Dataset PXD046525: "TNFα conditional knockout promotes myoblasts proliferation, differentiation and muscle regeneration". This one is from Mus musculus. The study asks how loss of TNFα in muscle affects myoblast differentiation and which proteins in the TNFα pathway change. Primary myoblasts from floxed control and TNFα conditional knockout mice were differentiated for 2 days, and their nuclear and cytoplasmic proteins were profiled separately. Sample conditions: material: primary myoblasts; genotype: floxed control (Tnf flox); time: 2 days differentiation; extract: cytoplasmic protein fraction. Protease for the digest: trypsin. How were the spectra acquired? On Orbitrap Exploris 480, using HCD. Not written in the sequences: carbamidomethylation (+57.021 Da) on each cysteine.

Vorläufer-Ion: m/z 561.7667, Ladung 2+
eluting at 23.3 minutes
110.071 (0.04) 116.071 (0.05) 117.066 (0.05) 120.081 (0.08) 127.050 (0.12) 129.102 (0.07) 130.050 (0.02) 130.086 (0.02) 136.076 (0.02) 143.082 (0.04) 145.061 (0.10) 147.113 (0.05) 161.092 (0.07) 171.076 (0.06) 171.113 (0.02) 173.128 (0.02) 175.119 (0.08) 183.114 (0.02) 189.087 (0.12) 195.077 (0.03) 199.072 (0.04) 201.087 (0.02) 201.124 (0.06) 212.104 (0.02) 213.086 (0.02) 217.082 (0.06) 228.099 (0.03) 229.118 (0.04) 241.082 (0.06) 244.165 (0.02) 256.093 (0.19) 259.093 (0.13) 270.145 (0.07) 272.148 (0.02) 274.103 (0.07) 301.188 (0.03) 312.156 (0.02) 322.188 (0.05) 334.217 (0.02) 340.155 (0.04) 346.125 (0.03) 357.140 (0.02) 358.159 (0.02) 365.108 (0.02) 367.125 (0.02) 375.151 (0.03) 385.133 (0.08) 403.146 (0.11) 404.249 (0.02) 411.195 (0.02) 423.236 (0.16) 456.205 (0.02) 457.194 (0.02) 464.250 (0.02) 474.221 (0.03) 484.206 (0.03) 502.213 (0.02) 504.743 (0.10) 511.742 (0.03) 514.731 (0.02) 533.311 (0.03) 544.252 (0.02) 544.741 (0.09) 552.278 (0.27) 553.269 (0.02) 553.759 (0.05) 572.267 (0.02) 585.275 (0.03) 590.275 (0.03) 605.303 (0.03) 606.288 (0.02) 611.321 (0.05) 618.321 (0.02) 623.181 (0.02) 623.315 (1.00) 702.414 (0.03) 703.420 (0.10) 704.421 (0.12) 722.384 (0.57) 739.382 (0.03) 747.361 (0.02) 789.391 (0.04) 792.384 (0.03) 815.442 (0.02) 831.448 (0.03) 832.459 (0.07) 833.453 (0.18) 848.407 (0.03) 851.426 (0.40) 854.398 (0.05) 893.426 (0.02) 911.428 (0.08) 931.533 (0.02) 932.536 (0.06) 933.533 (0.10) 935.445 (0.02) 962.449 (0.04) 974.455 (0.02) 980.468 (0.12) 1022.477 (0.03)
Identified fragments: 147.113 y1; 244.165 y2; 301.188 y3; 464.250 y4; 611.321 y5; 739.382 y7; 854.398 y8; 911.428 y9; 504.743 y10++; 212.104 b2; 129.102 y1-H2O; 130.086 y1-NH3; 893.426 y9-H2O; 195.077 b2-NH3; 367.125 b4-NH3; 120.081 imm F; 136.076 imm Y
ID: NPGDGAFYGPK
How sure: 90%
Monoisotopic mass: 1121.5142 Da; Mass error: +4.2 ppm; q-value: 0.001; Neutral mass: 1121.519 Da; Specificity: one end was not made by the enzyme